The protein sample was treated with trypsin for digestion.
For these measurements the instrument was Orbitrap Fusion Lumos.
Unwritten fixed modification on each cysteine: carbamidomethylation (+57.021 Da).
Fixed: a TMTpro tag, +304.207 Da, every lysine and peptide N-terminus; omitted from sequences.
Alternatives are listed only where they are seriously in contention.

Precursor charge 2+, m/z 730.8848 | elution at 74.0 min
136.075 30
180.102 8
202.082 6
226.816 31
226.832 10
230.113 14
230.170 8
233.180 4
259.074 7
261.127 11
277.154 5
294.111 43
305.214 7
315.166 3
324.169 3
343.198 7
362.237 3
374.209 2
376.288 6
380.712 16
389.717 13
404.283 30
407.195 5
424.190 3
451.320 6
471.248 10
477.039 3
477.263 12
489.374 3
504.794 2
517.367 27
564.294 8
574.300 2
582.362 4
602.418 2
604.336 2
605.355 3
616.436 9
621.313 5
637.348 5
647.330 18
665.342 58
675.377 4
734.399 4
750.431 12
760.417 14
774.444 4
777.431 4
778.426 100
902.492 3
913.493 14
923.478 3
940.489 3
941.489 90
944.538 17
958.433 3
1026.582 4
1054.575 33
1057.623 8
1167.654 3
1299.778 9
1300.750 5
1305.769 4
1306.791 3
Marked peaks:
294.111 y(2)
407.195 y(3)
362.237 b(1)
477.263 b(2)
564.294 b(3)
665.342 b(4)
778.426 b(5)
941.489 b(6)
1054.575 b(7)
1167.654 b(8)
230.113 y(2)-CH4SO
343.198 y(3)-CH4SO
647.330 b(4)-H2O
760.417 b(5)-H2O
923.478 b(6)-H2O
637.348 a(4)
750.431 a(5)
913.493 a(6)
1026.582 a(7)
261.127 int. LM(ox)
277.154 int. IY
374.209 int. LLM(ox)
136.075 imm(Y)
305.214 cleaved tag
Peptide: GDSTIYLLM(ox)Q
Estimated probability: 0.99
Calculated mass: 1459.7553 Da | Error: -0.2 ppm | Explained intensity: 63% | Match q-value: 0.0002 | Order taken from the database: M9-Q10